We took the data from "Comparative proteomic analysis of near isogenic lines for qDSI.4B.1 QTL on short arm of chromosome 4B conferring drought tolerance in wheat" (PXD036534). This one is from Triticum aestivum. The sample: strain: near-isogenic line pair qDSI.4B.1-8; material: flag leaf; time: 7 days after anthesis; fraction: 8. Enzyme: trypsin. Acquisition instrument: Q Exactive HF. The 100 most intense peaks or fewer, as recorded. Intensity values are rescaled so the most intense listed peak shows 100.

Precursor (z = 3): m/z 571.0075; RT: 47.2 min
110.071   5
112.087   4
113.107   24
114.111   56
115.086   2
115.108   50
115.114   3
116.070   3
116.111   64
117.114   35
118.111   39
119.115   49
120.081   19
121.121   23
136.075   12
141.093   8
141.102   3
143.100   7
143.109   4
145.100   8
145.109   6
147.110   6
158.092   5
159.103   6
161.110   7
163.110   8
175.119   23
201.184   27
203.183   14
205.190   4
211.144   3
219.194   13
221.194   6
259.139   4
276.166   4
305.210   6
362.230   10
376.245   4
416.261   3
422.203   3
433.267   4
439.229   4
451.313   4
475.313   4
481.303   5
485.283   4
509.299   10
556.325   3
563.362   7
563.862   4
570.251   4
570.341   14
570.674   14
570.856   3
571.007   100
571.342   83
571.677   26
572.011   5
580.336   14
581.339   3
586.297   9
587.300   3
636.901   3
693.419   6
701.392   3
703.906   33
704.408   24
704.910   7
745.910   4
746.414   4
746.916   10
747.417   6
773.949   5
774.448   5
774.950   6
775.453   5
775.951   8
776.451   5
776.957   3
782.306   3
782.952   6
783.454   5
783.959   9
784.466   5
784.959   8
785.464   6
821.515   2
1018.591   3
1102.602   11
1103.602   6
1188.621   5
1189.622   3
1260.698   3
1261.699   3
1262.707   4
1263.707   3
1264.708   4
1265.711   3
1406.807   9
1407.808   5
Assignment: [+304.2054]-GFAIK[+304.2054]FYTR (99%)
Modified residues: an iTRAQ 8-plex tag on the N-terminus and an iTRAQ 8-plex tag on K5 | Molecular formula: C68[13C]14H127N19[15N]2O18 | Explained intensity: 61%
Fragment annotation: 112.087 = Imm-R-17 | 113.107 = reporter ion | 114.111 = reporter ion | 115.108 = reporter ion | 115.114 = reporter ion | 116.111 = reporter ion | 117.114 = reporter ion | 118.111 = reporter ion | 119.115 = reporter ion | 121.121 = reporter ion | 136.075 = Imm-Y | 158.092 = y1-17 | 175.119 = y1 | 259.139 = y2-17 | 276.166 = y2 | 305.210 = intact tag | 362.230 = b1 | 422.203 = y3-17 | 439.229 = y3 | 481.303 = a2 | 509.299 = b2 | 563.362 = b5^2 | 563.862 = b5^2 isotope | 571.007 = precursor^3 | 571.342 = precursor^3 isotope | 571.677 = precursor^3 2nd isotope | 572.011 = precursor^3 3rd isotope | 580.336 = b3 | 581.339 = b3 isotope | 586.297 = y4 | 587.300 = y4 isotope | 636.901 = b6^2 | 693.419 = b4 | 1018.591 = y5